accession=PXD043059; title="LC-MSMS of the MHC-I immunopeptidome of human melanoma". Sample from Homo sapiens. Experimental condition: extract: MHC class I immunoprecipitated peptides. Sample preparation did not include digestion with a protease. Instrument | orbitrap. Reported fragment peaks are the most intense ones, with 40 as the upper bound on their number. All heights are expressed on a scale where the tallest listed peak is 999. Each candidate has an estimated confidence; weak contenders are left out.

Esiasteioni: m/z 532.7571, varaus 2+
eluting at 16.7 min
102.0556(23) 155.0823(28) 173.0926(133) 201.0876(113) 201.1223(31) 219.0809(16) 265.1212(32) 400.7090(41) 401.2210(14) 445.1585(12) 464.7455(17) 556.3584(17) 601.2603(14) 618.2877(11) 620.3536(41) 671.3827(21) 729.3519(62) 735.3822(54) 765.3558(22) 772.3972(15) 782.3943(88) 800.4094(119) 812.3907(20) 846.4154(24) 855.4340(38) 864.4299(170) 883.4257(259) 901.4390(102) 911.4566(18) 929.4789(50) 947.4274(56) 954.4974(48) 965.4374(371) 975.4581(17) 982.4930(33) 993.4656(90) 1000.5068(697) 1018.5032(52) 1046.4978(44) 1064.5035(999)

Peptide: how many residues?
9 amino acid residues.

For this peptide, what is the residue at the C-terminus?
Valine (V).

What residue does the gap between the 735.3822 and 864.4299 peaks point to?
It works out to 129.0477, which fits glutamate (E) (residue mass 129.0426).

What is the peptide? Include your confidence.
AEEDRKAM[Oxidation]V
Confidence in the match: near certain, 99%

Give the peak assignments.
1064.5035 = p | 883.4257 = b8-CH4SO | 864.4299 = y7 | 173.0926 = a2 | 201.0876 = b2 | 993.4656 = y8 | 782.3943 = b7-H2O | 729.3519 = b6 | 947.4274 = b8 | 735.3822 = y6 | 620.3536 = y5 | 265.1212 = y2 | 201.1223 = y2-CH4SO | 846.4154 = y7-H2O | 102.0556 = immonium E | 671.3827 = y6-CH4SO | 556.3584 = y5-CH4SO | 975.4581 = y8-H2O | 601.2603 = b5 | 445.1585 = b4

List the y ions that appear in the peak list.
y2, y5, y6, y7 and y8.

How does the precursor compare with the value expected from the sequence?
m/z calculated: 532.7557. Resulting error: +2.7 ppm.